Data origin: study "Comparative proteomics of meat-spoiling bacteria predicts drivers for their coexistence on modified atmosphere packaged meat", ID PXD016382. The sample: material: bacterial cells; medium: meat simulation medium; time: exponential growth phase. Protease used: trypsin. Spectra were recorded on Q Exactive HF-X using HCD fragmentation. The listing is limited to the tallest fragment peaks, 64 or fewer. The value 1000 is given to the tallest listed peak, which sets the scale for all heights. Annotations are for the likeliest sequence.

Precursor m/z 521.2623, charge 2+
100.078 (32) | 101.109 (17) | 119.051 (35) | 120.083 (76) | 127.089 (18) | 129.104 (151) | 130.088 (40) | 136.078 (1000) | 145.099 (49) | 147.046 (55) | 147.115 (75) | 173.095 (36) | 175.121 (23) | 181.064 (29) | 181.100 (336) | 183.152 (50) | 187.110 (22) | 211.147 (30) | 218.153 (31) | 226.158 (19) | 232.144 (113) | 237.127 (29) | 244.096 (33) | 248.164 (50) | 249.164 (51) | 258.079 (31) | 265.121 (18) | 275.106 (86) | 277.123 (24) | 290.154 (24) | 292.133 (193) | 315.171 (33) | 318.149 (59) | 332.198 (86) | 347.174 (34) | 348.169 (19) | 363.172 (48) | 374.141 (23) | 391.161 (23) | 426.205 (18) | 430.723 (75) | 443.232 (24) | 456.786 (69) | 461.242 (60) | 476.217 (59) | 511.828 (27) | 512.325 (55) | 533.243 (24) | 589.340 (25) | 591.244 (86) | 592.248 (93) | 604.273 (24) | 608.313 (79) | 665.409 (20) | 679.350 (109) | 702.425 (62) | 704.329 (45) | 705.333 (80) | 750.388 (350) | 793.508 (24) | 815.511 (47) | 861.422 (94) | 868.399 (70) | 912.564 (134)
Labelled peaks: {"101.109": "imm. K", "120.083": "imm. F", "129.104": "y1-18", "130.088": "y1-17", "136.078": "imm. Y", "147.115": "y1", "218.153": "y2", "244.096": "EN internal", "275.106": "b2-17", "277.123": "FE internal", "290.154": "AAF internal", "292.133": "b2", "315.171": "y3-17", "332.198": "y3", "363.172": "b3", "430.723": "y8-18^2", "443.232": "y4-18", "461.242": "y4", "608.313": "y5", "679.350": "y6", "750.388": "y7", "861.422": "y8-17"}
Suggested sequence: YQAAFENAK, probability 99%
Modified residues: none
Molecular formula: C47H68N12O15
Monoisotopic mass: 1040.4927 Da
Precursor error: +16.6 ppm
Intensity explained: 56%
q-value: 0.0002
Measured neutral mass: 1040.510 Da
Order not shown by the fragments: Y1-Q2
Likely co-fragmented peptide: KPIINNITK/2 at m/z 520.83, with b2 226.158, y2 248.164, y5 589.340, y6 702.425, b7 793.508, y7 815.511, y8 912.564